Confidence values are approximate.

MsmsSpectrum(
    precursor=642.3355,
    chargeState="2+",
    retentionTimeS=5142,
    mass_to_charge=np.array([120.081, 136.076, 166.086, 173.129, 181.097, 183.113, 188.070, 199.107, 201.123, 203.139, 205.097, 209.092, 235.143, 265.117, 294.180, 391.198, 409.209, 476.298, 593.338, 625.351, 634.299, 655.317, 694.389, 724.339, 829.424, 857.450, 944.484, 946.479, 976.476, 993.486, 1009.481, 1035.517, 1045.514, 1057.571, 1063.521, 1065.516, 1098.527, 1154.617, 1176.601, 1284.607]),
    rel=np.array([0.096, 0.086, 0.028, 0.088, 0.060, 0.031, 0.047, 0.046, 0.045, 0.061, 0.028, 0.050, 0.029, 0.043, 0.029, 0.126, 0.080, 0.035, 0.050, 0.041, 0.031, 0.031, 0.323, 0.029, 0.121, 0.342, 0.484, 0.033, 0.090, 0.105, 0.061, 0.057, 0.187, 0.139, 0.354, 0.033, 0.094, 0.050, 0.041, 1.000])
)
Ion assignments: 944.484 y8, 1063.521 b9-H2O, 857.450 y7, 694.389 y6, 1057.571 y9, 829.424 b7-H2O, 120.081 imm. F, 976.476 b8-H2O, 173.129 int LS-CO, 136.076 imm. Y, 409.209 b4-H2O, 203.139 y2, 1154.617 y10, 593.338 y5, 209.092 b2-H2O, 199.107 a2, 201.123 int LS, 265.117 int YT, 1176.601 b10-H2O, 183.113 int LS-H2O
Match: EPLSYTRFSLA
Conf.: 99%
Other contenders: nothing close
Modified residues: none; Formula: C59H90N14O18; Calculated mass: 1282.6558 Da; Error: +0.5 ppm; Intensity explained: 56%; Protein: Transferrin receptor protein 1 (TFRC, P02786); Protein positions: 16-26; Precursor neutral mass: 1282.656 Da

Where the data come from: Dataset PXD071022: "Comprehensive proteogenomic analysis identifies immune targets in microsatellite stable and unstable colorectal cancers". The biological material was derived from Homo sapiens. Sample conditions: material: primary tumor tissue (colon); clinical group: colorectal adenocarcinoma; extract: HLA class I peptides (W6/32 immunoprecipitation). The peptides were not produced by a protease digestion step. The measurements were made on Orbitrap Ascend.